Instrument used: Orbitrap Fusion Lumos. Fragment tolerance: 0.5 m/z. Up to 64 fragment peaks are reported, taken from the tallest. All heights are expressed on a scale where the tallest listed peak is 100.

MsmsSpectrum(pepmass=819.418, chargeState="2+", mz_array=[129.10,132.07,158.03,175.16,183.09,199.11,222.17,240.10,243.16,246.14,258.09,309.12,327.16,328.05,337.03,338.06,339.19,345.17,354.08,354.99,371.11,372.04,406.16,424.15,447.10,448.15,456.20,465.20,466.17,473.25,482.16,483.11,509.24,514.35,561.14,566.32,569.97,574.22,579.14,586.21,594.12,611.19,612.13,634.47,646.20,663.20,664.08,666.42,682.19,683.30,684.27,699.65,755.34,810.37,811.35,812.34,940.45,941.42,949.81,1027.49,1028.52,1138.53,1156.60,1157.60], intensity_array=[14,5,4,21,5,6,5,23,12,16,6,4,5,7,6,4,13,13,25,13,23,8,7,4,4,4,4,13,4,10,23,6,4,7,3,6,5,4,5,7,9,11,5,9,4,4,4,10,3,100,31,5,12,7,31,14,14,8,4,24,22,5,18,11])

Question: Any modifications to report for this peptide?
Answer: Yes, as follows: cyclisation to pyroglutamate on the N-terminus.

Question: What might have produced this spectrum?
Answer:
1. (pyro)-QQNQESEKPLQVAR	99%

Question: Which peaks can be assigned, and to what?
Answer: {"y1-NH3": 158.03, "y1": 175.16, "b2-H2O": 222.17, "b2": 240.10, "y2": 246.14, "y3-H2O": 327.16, "y3-NH3": 328.05, "b3-NH3": 337.03, "y3": 345.17, "b3": 354.08, "y7(2+)": 406.16, "y4-NH3": 456.20, "b4-NH3": 465.20, "b4-NH3 13C": 466.17, "y4": 473.25, "b4": 482.16, "b4 13C": 483.11, "y9(2+)": 514.35, "y5": 586.21, "b5-NH3": 594.12, "b5": 611.19, "b5 13C": 612.13, "y6-NH3": 666.42, "y6": 683.30, "y6 13C": 684.27, "y7": 811.35, "y7 13C": 812.34, "y8": 940.45, "y8 13C": 941.42, "y9": 1027.49, "y10-H2O": 1138.53, "y10": 1156.60, "y10 13C": 1157.60}

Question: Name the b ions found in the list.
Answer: b2, b3, b4 and b5.

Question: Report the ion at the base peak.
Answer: The peak at m/z 683.30 is the ion y6, which here means the last 6 residues (PLQVAR), charge 1+.

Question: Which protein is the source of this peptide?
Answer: Myeloid differentiation primary response protein MyD88 (Myd88, P22366), residues 120 to 133.